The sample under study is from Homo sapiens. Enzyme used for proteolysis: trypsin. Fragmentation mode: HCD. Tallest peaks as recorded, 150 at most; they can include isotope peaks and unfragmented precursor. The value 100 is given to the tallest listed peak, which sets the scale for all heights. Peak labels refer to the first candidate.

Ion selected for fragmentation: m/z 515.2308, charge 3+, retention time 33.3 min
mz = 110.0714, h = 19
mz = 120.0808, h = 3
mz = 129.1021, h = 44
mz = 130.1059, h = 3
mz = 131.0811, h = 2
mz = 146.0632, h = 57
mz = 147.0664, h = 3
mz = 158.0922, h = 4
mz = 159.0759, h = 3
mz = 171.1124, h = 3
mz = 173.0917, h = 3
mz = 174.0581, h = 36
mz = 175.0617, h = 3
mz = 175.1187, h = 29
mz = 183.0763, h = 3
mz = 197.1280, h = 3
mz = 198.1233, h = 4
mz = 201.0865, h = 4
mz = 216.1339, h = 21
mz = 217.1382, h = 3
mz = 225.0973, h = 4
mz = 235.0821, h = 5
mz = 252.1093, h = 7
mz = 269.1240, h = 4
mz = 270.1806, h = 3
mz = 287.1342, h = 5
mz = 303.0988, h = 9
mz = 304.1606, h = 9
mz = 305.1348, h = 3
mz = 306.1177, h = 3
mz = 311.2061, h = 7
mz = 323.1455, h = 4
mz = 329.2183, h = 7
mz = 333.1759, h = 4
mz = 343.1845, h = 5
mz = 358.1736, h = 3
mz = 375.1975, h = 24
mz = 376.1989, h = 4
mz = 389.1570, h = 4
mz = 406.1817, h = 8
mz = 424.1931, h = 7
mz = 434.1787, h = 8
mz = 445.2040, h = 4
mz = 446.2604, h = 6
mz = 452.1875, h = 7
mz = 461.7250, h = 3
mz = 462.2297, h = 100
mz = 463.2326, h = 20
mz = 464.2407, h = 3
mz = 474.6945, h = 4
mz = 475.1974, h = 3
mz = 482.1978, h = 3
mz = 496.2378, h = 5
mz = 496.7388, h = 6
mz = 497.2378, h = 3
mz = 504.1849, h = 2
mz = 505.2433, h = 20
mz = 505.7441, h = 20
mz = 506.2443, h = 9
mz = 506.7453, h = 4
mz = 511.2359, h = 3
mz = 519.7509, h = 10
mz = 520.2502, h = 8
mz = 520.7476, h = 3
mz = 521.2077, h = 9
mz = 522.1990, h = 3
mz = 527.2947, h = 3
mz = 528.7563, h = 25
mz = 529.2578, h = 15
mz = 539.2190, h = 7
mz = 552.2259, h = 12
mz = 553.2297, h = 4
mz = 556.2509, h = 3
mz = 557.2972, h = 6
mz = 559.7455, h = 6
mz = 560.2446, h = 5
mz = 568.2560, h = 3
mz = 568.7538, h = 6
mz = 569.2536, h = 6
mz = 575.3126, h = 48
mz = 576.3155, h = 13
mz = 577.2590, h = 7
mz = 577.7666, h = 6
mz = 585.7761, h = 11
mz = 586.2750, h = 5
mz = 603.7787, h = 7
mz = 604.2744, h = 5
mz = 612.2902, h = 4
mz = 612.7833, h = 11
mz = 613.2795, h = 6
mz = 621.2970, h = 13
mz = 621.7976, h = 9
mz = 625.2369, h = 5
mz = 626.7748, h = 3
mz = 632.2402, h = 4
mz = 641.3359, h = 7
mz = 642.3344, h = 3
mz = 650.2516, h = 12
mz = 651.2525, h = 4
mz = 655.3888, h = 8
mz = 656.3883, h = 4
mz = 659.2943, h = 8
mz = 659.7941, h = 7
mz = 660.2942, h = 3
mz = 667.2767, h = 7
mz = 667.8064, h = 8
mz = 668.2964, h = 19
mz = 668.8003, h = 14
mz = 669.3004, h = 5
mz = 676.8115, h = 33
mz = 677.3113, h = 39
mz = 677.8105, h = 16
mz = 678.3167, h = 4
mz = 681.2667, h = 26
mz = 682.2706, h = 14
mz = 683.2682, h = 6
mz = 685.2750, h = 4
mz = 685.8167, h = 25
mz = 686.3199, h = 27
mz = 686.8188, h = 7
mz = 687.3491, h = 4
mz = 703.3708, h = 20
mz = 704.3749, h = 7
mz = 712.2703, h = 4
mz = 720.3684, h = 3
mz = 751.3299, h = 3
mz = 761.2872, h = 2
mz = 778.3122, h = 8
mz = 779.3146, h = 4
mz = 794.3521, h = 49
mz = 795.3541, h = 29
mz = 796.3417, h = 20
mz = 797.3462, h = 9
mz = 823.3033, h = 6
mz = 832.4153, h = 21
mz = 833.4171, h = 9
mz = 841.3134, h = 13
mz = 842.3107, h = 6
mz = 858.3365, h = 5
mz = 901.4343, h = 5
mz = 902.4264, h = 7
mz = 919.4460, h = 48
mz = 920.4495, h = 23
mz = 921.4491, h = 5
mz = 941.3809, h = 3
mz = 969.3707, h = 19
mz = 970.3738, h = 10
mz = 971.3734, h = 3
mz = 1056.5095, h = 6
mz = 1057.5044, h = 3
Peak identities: 175.1187 y1+; 304.1606 y2+; 375.1975 y3+; 462.2297 y4+; 575.3126 y5+; 703.3708 y6+; 832.4153 y7+; 919.4460 y8+; 1056.5095 y9+; 528.7563 y9++; 585.7761 y10++; 621.2970 y11++; 685.8167 y12++; 174.0581 b1+; 303.0988 b2+; 625.2369 b5+; 712.2703 b6+; 841.3134 b7+; 969.3707 b8+; 158.0922 y1-NH3+; 287.1342 y2-NH3+; 358.1736 y3-NH3+; 445.2040 y4-NH3+; 557.2972 y5-H2O+; 343.1845 y6-H2O++; 901.4343 y8-H2O+; 902.4264 y8-NH3+; 519.7509 y9-H2O++; 577.2590 y10-NH3++; 612.2902 y11-H2O++; 612.7833 y11-NH3++; 676.8115 y12-H2O++; 823.3033 b7-H2O+; 146.0632 a1+; 941.3809 a8+; 131.0811 internal SA-CO; 159.0759 internal SA; 173.0917 internal EA-CO; 183.0763 internal EA-H2O; 201.0865 internal EA; 225.0973 internal HS; 252.1093 internal NH; 323.1455 internal ANH; 452.1875 internal EANH; 482.1978 internal HSEQ; 110.0714 Imm-H; 147.0664 a1+ M+1; 175.0617 b1+ M+1; 376.1989 y3+ M+1; 463.2326 y4+ M+1; 520.2502 y9-H2O++ M+1; 520.7476 y9-H2O++ M+2; 529.2578 y9++ M+1; 576.3155 y5+ M+1; 586.2750 y10++ M+1; 613.2795 y11-NH3++ M+1; 621.7976 y11++ M+1; 677.3113 y12-H2O++ M+1; 677.8105 y12-H2O++ M+2; 678.3167 y12-H2O++ M+3; 686.3199 y12++ M+1; 686.8188 y12++ M+2; 704.3749 y6+ M+1; 833.4171 y7+ M+1; 842.3107 b7+ M+1; 920.4495 y8+ M+1; 921.4491 y8+ M+2; 970.3738 b8+ M+1; 971.3734 b8+ M+2; 1057.5044 y9+ M+1
Best match: [Acetyl]-MEANHSEQLSAER
ID confidence: 99%
Modifications: acetylation on the N-terminus | Molecular formula: C61H98N20O25S | Calculated mass: 1542.6733 Da | Explained intensity: 60% | Bonds covered: 12 of 12 | From protein: Beta-taxilin (TXLNB, Q8N3L3) | Residues: 1-13 | Neutral mass: 1542.671 Da | Order not shown by the fragments: none